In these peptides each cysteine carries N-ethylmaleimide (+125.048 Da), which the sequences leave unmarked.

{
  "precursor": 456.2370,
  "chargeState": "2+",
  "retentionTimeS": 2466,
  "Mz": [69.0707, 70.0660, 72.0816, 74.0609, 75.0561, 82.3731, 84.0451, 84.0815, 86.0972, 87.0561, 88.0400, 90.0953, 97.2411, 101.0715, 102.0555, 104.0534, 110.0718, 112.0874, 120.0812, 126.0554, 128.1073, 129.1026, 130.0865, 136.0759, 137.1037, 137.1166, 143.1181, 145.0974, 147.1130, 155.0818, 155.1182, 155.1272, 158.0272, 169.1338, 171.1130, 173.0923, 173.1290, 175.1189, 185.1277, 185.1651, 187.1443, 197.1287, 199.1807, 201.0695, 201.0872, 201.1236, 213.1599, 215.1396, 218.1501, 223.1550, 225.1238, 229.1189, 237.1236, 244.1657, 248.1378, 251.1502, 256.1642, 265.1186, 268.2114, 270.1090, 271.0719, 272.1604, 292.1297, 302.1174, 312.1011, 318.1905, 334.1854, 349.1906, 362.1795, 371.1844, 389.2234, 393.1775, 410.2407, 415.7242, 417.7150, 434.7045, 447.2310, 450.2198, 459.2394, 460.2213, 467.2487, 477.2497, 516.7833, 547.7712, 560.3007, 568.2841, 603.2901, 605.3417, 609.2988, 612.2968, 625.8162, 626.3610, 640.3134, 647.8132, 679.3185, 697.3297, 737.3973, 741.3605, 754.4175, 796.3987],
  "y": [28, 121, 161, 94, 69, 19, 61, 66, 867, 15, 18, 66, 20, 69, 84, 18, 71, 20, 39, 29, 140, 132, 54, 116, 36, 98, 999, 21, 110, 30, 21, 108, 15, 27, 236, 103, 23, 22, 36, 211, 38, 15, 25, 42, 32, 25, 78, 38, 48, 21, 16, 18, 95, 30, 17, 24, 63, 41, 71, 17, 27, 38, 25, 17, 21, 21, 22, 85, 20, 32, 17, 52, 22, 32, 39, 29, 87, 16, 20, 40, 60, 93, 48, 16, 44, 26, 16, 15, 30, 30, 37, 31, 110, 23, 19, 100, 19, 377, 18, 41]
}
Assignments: [(147.1130, "y1"), (218.1501, "y2"), (349.1906, "y3"), (477.2497, "y4"), (640.3134, "y5"), (741.3605, "y6"), (371.1844, "y6^2+"), (171.1130, "b2"), (272.1604, "b3"), (129.1026, "y1-18"), (130.0865, "y1-17"), (201.1236, "y2-17"), (459.2394, "y4-18"), (460.2213, "y4-17"), (362.1795, "y6-18^2+"), (143.1181, "a2"), (244.1657, "a3"), (447.2310, "parent-18^2+"), (187.1443, "internal IT-28"), (197.1287, "internal IT-18"), (215.1396, "internal IT"), (237.1236, "internal TY-28"), (265.1186, "internal TY"), (292.1297, "internal YQ"), (393.1775, "internal TYQ"), (74.0609, "imm(T)"), (84.0451, "imm(Q-17)"), (84.0815, "imm(K-17)"), (86.0972, "imm(L/I)"), (101.0715, "imm(Q)"), (104.0534, "imm(M)"), (136.0759, "imm(Y)")]
Top candidate: GITYQMAK
Chance of being right: 0.99
Other possibilities: none in contention
Modified residues: none | Precursor error: +1.3 ppm | Explained intensity: 59% | Backbone bonds with an ion: 6 of 7 | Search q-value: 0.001 | From protein: Something about silencing protein 10 (Sas10, Q9I7W5) | Protein positions: 358-365 | Organism: Drosophila melanogaster

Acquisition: Species: Drosophila melanogaster. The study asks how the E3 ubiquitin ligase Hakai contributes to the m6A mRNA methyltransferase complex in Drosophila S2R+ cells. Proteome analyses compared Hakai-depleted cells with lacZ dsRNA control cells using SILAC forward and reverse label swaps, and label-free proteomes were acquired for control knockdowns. Experimental condition: strain: S2R+; material: cells; silac mix: Hakai knockdown (heavy) vs lacZ control knockdown (light), forward. Protease: trypsin. The fragmentation method was HCD, and the measurements were made on Q Exactive Plus.